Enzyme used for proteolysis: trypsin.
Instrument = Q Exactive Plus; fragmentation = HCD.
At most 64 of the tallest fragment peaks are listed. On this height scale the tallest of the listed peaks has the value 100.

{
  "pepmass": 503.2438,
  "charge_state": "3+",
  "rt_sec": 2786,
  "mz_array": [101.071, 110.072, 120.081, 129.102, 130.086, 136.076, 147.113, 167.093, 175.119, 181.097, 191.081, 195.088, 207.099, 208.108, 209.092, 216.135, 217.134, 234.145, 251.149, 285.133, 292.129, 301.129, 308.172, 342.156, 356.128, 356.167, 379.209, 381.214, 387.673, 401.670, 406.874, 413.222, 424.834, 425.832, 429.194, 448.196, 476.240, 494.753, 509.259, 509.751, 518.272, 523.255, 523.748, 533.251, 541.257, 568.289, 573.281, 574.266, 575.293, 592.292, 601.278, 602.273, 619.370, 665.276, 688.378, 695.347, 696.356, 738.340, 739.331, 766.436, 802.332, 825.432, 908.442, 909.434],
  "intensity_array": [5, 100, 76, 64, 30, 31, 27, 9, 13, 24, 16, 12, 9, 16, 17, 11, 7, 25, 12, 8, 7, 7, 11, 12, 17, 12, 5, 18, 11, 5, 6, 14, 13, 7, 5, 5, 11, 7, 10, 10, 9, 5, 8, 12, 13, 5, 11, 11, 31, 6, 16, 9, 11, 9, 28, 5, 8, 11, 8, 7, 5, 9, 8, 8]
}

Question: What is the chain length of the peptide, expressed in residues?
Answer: Residues: 12.

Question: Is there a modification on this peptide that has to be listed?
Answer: Yes, the peptide bears oxidation on M3.

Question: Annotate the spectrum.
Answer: 147.113: y1 +K; 234.145: y2 +S; 381.214: y3 +F; 518.272: y4 +H; 575.293: y5 +G; 688.378: y6 +L; 825.432: y7 +H; 413.222: y7 2+; 494.753: y8 2+ +Y; 568.289: y9 2+ +F; 129.102: y1-H2O; 130.086: y1-NH3; 216.135: y2-H2O; 208.108: b2-H2O; 209.092: b2-NH3; 356.128: b3-NH3; 665.276: b5-H2O; 802.332: b6-H2O; 401.670: b6-H2O 2+; 101.071: a1; 167.093: internal-GH-CO; 195.088: internal-GH; 251.149: internal-HL; 285.133: internal-HF; 301.129: internal-YH; 308.172: internal-HLG; 342.156: internal-GHF; 448.196: internal-FYH; 110.072: imm. H; 120.081: imm. F; 136.076: imm. Y

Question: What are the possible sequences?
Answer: QPM(ox)FYHLGHFSK
Estimated confidence: 99%

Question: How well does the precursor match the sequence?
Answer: The calculated m/z equals 503.2432; accordingly, the error equals +1.2 ppm.

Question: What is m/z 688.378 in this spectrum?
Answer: m/z 688.378 = y6; the last 6 residues (LGHFSK), charge 1+.